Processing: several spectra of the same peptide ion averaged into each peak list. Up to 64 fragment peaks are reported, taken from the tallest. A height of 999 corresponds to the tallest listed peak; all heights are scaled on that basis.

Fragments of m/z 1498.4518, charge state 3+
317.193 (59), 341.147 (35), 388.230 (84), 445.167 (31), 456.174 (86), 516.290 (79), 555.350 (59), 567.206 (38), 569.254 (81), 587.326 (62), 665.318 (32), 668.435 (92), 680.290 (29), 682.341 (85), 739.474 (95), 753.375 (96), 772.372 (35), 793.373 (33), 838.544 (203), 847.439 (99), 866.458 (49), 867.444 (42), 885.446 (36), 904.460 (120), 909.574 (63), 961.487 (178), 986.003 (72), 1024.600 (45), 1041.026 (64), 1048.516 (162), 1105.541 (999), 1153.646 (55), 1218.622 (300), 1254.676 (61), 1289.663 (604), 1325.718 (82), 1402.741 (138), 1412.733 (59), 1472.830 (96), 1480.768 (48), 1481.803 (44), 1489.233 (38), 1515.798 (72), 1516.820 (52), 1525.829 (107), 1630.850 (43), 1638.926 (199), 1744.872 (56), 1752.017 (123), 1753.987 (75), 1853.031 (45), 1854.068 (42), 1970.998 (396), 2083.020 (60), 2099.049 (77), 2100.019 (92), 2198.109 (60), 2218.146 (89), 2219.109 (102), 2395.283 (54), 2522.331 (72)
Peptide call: KLEALLAVADETASLIITGN[+0.9840]GDVVQPENDLIAIGSGGPYAQAAAR [99%]
Modified residues: deamidation on N20
Elemental formula: C196H322N52O68
Explained intensity: 83%
Bonds covered: 31 of 44
Order taken from the database: K1-L5, S14-L15, G19-V23, P26-E27, P38-Y39, A43-R45
Ions assigned:
317.193 59 y3
341.147 35 internal PEN
388.230 84 y4
445.167 31 n/a
456.174 86 internal PEND
516.290 79 y5
555.350 59 b5
567.206 38 n/a
569.254 81 internal PENDL
587.326 62 y6
665.318 32 n/a
668.435 92 b6
680.290 29 n/a
682.341 85 internal PENDLI
739.474 95 b7
753.375 96 n/a
772.372 35 n/a
793.373 33 n/a
838.544 203 b8
847.439 99 y8
866.458 49 n/a
867.444 42 n/a
885.446 36 n/a
904.460 120 y9
909.574 63 b9
961.487 178 y10
986.003 72 y20 2+
1024.600 45 b10
1041.026 64 y21-H2O 2+
1048.516 162 y11
1105.541 999 y12
1153.646 55 b11
1218.622 300 y13
1254.676 61 b12
1289.663 604 y14
1325.718 82 b13
1402.741 138 y15
1412.733 59 n/a
1472.830 96 n/a
1480.768 48 b29-H2O 2+
1481.803 44 n/a
1489.233 38 n/a
1515.798 72 y16
1516.820 52 y16 M+1
1525.829 107 b15
1630.850 43 y17
1638.926 199 b16
1744.872 56 y18
1752.017 123 b17
1753.987 75 n/a
1853.031 45 b18
1854.068 42 n/a
1970.998 396 y20
2083.020 60 n/a
2099.049 77 y21
2100.019 92 y21 M+1
2198.109 60 y22
2218.146 89 n/a
2219.109 102 n/a
2395.283 54 b24
2522.331 72 n/a

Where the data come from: Source species: Escherichia coli. Spectra were acquired by HCD fragmentation.